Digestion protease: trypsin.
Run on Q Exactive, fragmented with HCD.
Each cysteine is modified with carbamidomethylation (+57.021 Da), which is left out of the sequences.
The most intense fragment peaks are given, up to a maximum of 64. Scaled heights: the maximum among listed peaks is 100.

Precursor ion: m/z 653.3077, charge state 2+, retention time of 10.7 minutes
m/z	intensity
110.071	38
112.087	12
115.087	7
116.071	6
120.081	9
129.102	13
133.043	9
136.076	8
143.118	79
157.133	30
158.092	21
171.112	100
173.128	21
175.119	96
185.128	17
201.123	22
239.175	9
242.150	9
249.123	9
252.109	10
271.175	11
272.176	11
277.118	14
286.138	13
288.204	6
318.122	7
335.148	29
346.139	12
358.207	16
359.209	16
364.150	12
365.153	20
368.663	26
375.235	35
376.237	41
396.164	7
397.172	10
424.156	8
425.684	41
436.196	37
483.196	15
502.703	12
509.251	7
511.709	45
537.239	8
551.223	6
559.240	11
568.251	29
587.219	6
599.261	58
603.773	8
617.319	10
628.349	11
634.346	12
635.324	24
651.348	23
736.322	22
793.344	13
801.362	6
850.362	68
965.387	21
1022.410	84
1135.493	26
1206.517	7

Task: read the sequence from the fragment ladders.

For precursor m/z 653.3077 and charge 2+: neutral mass 1304.601 Da.

The y ladder begins at 19.018 (water plus a proton) and is read from the C-terminus:
y1 175.119: +156.101 = R
y2 335.148: +160.029 = C(+57.02)
y3 436.196: +101.048 = T
y4 599.261: +163.065 = Y
y5 736.322: +137.061 = H
y6 793.344: +57.022 = G
y7 850.362: +57.018 = G
y8 965.387: +115.025 = D
y9 1022.410: +57.023 = G
y10 1135.493: +113.083 = L/I
Last y ion to whole peptide (MH+): 170.12 = tentatively A + V, or G + L/I, order unknown

The steps fix [gap 170.12]LGDGGHYTCR, where a mass stands for residues that they leave open. L = Leu or Ile.

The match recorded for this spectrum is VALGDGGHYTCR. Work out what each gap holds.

Gap 170.12 -> VA (170.106)
The whole peptide comes to 1304.593 Da, against 1304.601 measured.

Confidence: near certain, 99%
Annotated peaks:
110.071,H immonium
112.087,R-NH3 immonium
133.043,C(cam) immonium
136.076,Y immonium
143.118,a2
157.133,internal-AL-CO
158.092,y1-NH3
171.112,b2
175.119,y1
185.128,internal-AL
242.150,internal-ALG
252.109,internal-GGH
286.138,internal-LGD
318.122,y2-NH3
335.148,y2
397.172,y6²⁺
425.684,y7²⁺
436.196,y3
483.196,y8²⁺
502.703,y9-H2O²⁺
511.709,y9²⁺
559.240,y10-H2O²⁺
568.251,y10²⁺
599.261,y4
603.773,y11²⁺
736.322,y5
793.344,y6
850.362,y7
965.387,y8
1022.410,y9
1135.493,y10